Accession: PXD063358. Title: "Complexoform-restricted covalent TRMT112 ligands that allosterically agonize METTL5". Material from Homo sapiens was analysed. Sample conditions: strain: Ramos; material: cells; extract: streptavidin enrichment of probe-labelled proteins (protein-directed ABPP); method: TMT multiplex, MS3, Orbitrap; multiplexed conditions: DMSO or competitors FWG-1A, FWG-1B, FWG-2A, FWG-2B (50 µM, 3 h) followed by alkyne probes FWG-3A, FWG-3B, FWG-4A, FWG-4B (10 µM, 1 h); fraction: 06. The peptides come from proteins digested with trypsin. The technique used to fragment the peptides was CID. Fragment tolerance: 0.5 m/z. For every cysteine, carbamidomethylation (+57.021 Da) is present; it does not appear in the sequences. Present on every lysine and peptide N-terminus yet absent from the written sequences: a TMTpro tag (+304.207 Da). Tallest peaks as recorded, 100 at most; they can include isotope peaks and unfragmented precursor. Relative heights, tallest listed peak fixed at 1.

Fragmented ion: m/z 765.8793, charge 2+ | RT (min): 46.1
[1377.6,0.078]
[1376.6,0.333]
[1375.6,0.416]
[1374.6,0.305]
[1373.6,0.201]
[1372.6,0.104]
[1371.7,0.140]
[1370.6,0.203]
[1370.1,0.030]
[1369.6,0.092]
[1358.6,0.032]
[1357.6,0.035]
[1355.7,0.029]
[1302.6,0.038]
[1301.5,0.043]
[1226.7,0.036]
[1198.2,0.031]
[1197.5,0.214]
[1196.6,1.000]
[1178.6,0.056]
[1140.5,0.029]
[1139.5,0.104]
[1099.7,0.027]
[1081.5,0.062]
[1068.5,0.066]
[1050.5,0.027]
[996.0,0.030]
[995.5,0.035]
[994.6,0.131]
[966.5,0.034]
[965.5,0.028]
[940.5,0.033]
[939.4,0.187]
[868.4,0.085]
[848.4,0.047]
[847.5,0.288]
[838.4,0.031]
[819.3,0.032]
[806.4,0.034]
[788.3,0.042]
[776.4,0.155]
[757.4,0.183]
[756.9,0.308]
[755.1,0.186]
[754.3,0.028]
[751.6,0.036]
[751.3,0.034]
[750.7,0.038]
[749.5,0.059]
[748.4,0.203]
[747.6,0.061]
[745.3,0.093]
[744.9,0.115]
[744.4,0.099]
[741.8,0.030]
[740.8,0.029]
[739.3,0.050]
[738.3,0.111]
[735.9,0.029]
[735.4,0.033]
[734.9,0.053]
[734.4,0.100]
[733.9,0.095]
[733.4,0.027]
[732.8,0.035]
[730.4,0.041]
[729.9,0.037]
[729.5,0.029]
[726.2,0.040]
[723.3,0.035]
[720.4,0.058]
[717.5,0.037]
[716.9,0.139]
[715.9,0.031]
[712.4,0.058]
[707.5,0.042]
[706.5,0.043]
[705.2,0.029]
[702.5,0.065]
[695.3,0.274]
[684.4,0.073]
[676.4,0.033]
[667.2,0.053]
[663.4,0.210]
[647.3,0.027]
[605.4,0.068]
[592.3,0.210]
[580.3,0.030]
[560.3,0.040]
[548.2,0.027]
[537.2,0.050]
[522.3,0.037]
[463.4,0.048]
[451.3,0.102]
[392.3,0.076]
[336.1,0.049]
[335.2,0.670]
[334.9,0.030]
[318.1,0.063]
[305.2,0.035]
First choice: SAEALAFSDCR (99%)
Mods: only the fixed ones
Calculated mass: 1529.7469 Da
Backbone bonds with an ion: 9 of 10
Precursor neutral mass: 1529.744 Da
Stretches of unproven order: C10-R11
Peak annotations: 318.1 y2-NH3 | 335.2 y2 | 392.3 b1 | 463.4 b2 | 537.2 y4 | 592.3 b3 | 663.4 b4 | 684.4 y5 | 738.3 y6-NH3 | 739.3 y6-NH3 13C | 748.4 a5 | 756.9 precursor-H2O^2+ | 776.4 b5 | 847.5 b6 | 848.4 b6 13C | 868.4 y7 | 939.4 y8 | 940.5 y8 13C | 994.6 b7 | 995.5 b7 13C | 1050.5 y9-H2O | 1068.5 y9 | 1081.5 b8 | 1139.5 y10 | 1140.5 y10 13C | 1178.6 b9-H2O | 1196.6 b9 | 1197.5 b9 13C